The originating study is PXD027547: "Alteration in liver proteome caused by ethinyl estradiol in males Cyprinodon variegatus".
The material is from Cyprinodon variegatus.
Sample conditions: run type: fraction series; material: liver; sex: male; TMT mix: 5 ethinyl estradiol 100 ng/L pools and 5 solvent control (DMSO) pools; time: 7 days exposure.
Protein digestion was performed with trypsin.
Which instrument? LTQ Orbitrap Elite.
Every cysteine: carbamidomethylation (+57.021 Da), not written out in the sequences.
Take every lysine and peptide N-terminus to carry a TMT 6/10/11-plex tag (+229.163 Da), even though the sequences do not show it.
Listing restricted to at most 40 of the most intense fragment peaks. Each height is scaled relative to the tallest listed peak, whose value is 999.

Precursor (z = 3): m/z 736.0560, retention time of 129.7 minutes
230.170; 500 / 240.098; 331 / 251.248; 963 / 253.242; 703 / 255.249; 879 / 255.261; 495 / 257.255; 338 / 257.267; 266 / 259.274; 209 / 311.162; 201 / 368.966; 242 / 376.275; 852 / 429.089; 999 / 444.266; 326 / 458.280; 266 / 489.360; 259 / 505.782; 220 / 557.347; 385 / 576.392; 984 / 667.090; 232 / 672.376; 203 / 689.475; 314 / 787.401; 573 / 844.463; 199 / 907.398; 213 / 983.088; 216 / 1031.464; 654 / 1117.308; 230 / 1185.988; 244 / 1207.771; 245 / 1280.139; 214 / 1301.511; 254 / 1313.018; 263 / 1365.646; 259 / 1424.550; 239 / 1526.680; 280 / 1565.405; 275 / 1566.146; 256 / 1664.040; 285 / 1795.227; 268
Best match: VDLDDEDTEQQLSLK
ID confidence: 99%
Mods: only the fixed ones
Monoisotopic mass: 2205.1418 Da
Mass error: +2.0 ppm
Share of listed intensity explained: 33%
Measured neutral mass: 2205.146 Da
Order taken from the database: V1-D2, E6-D7, T8-Q11
Peak annotations: 376.28 y1, 489.36 y2, 576.39 y3, 689.48 y4, 444.27 b2, 557.35 b3, 672.38 b4, 787.40 b5, 1031.46 b7, 230.17 intact tag